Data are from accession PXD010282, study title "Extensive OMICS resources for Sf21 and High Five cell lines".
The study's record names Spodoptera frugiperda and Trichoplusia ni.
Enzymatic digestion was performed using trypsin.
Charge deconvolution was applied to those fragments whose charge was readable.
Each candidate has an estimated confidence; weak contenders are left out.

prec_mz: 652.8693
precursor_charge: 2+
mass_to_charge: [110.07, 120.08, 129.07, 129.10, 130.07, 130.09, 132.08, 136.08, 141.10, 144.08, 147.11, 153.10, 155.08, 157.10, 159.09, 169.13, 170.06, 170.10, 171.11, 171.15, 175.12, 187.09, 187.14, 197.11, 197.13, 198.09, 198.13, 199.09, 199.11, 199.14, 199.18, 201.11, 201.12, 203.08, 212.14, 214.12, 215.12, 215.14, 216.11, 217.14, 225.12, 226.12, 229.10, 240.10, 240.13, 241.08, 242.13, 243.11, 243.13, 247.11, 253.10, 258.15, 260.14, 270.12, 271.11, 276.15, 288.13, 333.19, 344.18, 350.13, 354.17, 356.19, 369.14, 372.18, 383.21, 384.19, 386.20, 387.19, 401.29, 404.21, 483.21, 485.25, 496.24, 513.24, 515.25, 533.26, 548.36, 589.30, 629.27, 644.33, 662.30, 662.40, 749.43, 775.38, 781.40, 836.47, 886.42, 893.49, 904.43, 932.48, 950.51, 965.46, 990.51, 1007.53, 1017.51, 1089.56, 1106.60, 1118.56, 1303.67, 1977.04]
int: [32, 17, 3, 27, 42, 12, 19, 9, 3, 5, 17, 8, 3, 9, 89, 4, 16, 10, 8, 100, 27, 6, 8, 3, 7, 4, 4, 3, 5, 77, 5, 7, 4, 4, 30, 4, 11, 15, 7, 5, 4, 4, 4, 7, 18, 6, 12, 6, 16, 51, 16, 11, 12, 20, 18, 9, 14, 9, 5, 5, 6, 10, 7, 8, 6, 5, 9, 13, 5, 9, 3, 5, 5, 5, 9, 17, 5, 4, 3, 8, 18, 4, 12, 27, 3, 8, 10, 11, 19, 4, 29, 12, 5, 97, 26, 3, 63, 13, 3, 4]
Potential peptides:
1. VVVGGGSSNFLLR [secure]
PTMs: none | Intensity explained: 33% | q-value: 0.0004 | Precursor neutral mass: 1303.724 Da
Annotated peaks: a2 171.15, y10 1007.53, b2 199.14, y11 1106.60, y9 950.51, y1 175.12, imm. F 120.08, y6 749.43, y8 893.49, y7 836.47, y4 548.36, y10-NH3 990.51, y3 401.29, int(VGG) 214.12, y5 662.40, y11-NH3 1089.56